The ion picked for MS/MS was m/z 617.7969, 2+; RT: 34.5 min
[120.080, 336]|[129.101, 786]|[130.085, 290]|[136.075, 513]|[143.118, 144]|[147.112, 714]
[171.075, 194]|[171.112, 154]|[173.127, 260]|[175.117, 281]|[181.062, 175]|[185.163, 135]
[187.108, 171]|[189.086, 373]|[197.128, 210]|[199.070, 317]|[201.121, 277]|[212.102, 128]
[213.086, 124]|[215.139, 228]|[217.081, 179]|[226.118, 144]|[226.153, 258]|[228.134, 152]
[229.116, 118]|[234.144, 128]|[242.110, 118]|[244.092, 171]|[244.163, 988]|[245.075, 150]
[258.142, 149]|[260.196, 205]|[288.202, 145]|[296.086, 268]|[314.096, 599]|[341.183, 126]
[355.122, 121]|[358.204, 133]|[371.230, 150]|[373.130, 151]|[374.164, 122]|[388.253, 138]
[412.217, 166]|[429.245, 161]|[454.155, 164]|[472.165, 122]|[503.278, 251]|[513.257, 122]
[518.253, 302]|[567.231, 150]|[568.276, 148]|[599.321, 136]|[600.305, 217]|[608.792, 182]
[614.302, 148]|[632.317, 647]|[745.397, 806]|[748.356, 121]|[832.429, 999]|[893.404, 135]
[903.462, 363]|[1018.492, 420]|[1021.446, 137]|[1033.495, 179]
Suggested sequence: ESDASLEDQLK
Certainty: almost certain
Modified residues: none | Formula: C50H83N13O23 | Calculated monoisotopic mass: 1233.5725 Da | Matched intensity: 53% | Cleavages seen: 9 of 10 | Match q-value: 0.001 | Observed mass: 1233.579 Da | Stretches of unproven order: E1-S2
Ion assignments:
ion	m/z
y7	832.429
y6	745.397
y1-H2O	129.101
y1	147.112
y5	632.317
b3-H2O	314.096
y9	1018.492
a2	189.086
y8	903.462
b2-H2O	199.070
y1-NH3	130.085
SL internal	201.121
SL-CO internal	173.127
y4	503.278
y2	260.196
p-H2O++	608.792
b2	217.081
DQ internal	244.092
EDQ internal	373.130
y3-NH3	371.230
ED internal	245.075
y5-H2O	614.302
y3	388.253
b5-H2O	472.165
EDQ-H2O internal	355.122

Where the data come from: Proteins were cut into peptides with trypsin. Measured on Orbitrap Fusion Lumos.